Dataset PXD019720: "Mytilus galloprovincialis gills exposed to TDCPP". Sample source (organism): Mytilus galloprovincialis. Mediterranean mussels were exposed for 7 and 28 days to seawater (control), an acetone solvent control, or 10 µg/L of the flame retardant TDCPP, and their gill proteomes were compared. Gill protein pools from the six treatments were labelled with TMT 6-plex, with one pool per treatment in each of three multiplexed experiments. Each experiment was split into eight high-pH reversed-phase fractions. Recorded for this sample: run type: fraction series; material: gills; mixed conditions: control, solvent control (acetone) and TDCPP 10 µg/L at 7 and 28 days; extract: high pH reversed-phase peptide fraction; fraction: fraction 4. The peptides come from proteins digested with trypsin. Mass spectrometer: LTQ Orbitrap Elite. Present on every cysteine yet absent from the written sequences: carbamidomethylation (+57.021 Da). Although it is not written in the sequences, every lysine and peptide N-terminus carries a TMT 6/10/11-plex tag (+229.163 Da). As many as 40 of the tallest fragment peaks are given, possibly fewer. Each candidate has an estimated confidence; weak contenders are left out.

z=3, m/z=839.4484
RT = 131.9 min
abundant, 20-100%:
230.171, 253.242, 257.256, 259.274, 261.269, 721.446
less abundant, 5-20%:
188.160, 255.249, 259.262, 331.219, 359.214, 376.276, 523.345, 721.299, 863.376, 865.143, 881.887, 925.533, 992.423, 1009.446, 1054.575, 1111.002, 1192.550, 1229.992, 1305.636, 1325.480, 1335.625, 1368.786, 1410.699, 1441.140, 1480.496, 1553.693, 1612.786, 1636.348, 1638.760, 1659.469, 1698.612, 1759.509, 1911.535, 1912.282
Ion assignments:
230.171 → whole tag
331.219 → a1+
359.214 → b1+
376.276 → y1+
523.345 → y2+
721.446 → y4+
863.376 → b5+
925.533 → y6+
992.423 → b6+
1054.575 → y7+
Shortlist: {"ETCNEEKIEGFPTFK": 0.99}
Modifications: only the fixed ones
Calculated mass: 2515.3237 Da
Intensity explained: 26%
Backbone bonds with an ion: 8 of 14
Neutral mass: 2515.323 Da
Order taken from the database: T2-E5, K7-I8, G10-F11, P12-T13